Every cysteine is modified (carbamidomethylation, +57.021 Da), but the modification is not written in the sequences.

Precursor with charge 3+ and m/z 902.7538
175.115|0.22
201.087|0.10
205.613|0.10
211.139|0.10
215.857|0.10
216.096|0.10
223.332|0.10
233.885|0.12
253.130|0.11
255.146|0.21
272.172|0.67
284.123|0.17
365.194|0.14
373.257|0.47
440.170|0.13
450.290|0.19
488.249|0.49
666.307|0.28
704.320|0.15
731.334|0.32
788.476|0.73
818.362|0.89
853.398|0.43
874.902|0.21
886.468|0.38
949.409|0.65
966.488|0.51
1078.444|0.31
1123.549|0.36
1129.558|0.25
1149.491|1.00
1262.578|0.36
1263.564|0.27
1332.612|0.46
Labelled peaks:
- 175.115: y1
- 201.087: int(AE)
- 255.146: y2-17
- 272.172: y2
- 365.194: b4
- 488.249: y4
- 666.307: b13^2+
- 731.334: y7
- 818.362: y8
- 853.398: b9
- 949.409: y9
- 966.488: b10
- 1078.444: y10
- 1129.558: b11
- 1149.491: y11
- 1262.578: y12
Peptide call: AGHVLTCGGLYSDILAEMSGADSEPR (99%)
Mods: only the fixed ones
Calculated mass: 2705.2425 Da
Mass error: -1.1 ppm
Matched intensity: 62%
Bonds covered: 14 of 25
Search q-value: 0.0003
Protein match: L-2-hydroxyglutarate dehydrogenase, mitochondrial (g.32141, A0A1B6GLC0)
Protein positions: 245-270
Measured neutral mass: 2705.240 Da

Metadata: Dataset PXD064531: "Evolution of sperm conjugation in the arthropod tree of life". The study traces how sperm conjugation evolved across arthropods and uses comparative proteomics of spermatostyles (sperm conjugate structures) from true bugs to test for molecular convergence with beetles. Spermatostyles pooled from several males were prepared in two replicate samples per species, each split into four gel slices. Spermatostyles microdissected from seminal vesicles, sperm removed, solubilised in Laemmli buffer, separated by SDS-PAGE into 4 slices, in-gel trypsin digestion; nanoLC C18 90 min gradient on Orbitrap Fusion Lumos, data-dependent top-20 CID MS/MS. The protease here was trypsin. Data acquired on Orbitrap Fusion Lumos.